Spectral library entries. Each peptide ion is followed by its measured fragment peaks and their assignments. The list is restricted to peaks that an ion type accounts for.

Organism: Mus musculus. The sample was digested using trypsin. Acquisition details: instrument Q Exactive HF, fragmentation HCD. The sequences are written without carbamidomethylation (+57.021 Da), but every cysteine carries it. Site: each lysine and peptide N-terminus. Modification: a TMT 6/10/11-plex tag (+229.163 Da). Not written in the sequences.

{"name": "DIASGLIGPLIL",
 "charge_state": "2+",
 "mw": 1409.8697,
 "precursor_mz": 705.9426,
 "mz_array": [786.456, 956.562, 899.540, 673.372, 268.166, 183.149, 155.082, 758.461, 211.144, 529.319, 1166.698, 245.186, 381.250, 616.350, 458.281, 345.197, 871.546, 1138.706, 655.362, 455.323, 324.228, 768.446, 430.286, 598.342],
 "intensity_array": [999, 902, 550, 463, 294, 257, 240, 204, 169, 107, 100, 92, 92, 74, 69, 54, 54, 48, 43, 43, 41, 34, 26, 22],
 "ion": ["b6+", "b8+", "b7+", "b5+", "internal-IGP", "internal-PL-CO", "internal-GP", "a6+", "internal-PL", "b3+", "b10+", "y2+", "internal-LIGP", "b4+", "b2+", "b1+", "a7+", "a10+", "b5-H2O+", "y4+", "internal-PLI", "b6-H2O+", "a2+", "b4-H2O+"]}
Probability: 95%

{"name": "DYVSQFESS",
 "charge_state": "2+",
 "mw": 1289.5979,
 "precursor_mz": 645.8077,
 "mz_array": [822.420, 120.081, 607.329, 508.261, 694.361, 676.350, 804.409, 193.082, 969.488, 794.425, 277.118, 106.050, 175.072, 579.334, 102.055, 1098.533, 345.197, 941.494, 249.124, 216.098, 101.071, 480.266, 230.170, 1070.535, 364.151, 666.366],
 "intensity_array": [999, 955, 612, 548, 356, 279, 268, 255, 205, 204, 170, 143, 138, 119, 113, 111, 103, 102, 93, 91, 80, 78, 49, 46, 39, 37],
 "ion": ["b5+", "immonium F", "b3+", "b2+", "b4+", "b4-H2O+", "b5-H2O+", "y2+", "b6+", "a5+", "internal-FE", "y1+", "y2-H2O+", "a3+", "immonium E", "b7+", "b1+", "a6+", "internal-FE-CO", "internal-SQ", "immonium Q", "a2+", "whole tag", "a7+", "internal-FES", "a4+"]}
Probability: 99%

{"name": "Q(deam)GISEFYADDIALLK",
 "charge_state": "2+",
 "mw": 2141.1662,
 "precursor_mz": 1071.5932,
 "mz_array": [230.170, 376.276, 1356.618, 489.360, 786.565, 359.213, 892.461, 745.393, 901.592, 673.482, 602.444, 529.319, 1241.589, 1055.525, 1087.659, 1540.739, 501.324, 616.351, 416.235, 1063.091, 1250.723, 1016.622, 1469.702, 1614.869, 1653.820, 1126.564, 1398.795, 1397.792, 1613.864, 717.400, 1062.583, 331.218],
 "intensity_array": [999, 932, 562, 562, 485, 475, 463, 444, 402, 394, 391, 314, 297, 250, 247, 218, 216, 208, 206, 191, 190, 177, 169, 151, 150, 141, 128, 122, 120, 107, 106, 102],
 "ion": ["whole tag", "y1+", "b10+", "y2+", "y5+", "b1+", "b6+", "b5+", "y6+", "y4+", "y3+", "b3+", "b9+", "b7+", "y8+", "b12+", "a3+", "b4+", "b2+", "precursor-H2O++ isotope", "y9+", "y7+", "b11+", "y12+ isotope", "b13+", "b8+", "y10+ isotope", "y10+", "y12+", "a5+", "precursor-H2O++", "a1+"]}
Probability: 99%

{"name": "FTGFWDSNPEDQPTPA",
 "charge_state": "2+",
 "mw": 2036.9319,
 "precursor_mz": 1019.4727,
 "mz_array": [187.108, 1184.558, 983.483, 682.377, 470.189, 342.130, 1525.682, 1070.516, 199.108, 868.457, 1156.563, 385.209, 227.103, 230.170, 171.113, 1653.741, 1166.542, 654.381, 377.239, 535.308, 367.198, 478.287, 840.460, 181.097, 288.156, 209.092, 1410.654, 244.093],
 "intensity_array": [999, 476, 325, 217, 164, 138, 136, 134, 117, 116, 95, 93, 92, 80, 77, 64, 63, 60, 59, 59, 58, 51, 47, 43, 40, 39, 37, 35],
 "ion": ["y2+", "b8+", "b6+", "b4+", "internal-PEDQ", "internal-PED", "b11+", "b7+", "internal-PT", "b5+", "a8+", "y4+", "internal-PE", "whole tag", "internal-PT-CO", "b12+", "b8-H2O+", "a4+", "b1+", "b3+", "y4-H2O+", "b2+", "a5+", "internal-PT-H2O", "y3+", "internal-PE-H2O", "b10+", "internal-DQ"]}
Probability: 99%